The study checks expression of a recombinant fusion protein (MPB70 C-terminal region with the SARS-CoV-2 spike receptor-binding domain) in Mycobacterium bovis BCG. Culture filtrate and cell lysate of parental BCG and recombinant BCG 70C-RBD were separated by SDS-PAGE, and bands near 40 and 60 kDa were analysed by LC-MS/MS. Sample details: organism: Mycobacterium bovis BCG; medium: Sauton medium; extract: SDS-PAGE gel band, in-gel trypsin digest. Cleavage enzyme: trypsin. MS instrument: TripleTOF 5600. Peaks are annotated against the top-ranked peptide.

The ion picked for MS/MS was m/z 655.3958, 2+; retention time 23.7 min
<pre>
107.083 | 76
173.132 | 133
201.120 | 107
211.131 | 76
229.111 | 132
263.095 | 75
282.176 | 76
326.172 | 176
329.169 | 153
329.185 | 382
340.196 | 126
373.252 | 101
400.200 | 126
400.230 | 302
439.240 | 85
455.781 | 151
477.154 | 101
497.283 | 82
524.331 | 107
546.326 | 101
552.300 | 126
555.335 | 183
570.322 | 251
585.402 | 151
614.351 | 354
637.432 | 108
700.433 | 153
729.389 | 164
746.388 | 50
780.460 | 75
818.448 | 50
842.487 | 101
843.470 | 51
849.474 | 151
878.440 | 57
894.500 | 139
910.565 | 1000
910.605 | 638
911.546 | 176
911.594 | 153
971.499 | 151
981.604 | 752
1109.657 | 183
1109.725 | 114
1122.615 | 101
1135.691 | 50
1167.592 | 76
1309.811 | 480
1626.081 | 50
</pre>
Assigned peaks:
373.252  y3+ +VVR
585.402  y5+ +VL
700.433  y6+ +D
910.565  y8+ +PL
455.781  y8++
981.604  y9+ +A
1109.657  y10+ +Q
555.335  y10++
201.120  b2+ +SL
329.185  b3+ +Q
1135.691  b11+
546.326  y10-H2O++
173.132  a2+
Shortlist:
* SLQAPLDVLVVR (prob. 0.99)
Chemical formula: C59H104N16O17
Theoretical neutral mass: 1308.7765 Da
Mass error: +0.4 ppm
Matched intensity: 39%
Cleavages seen: 7 of 11
Observed mass: 1308.777 Da
Order not shown by the fragments: S1-L2, P5-L6, V8-L9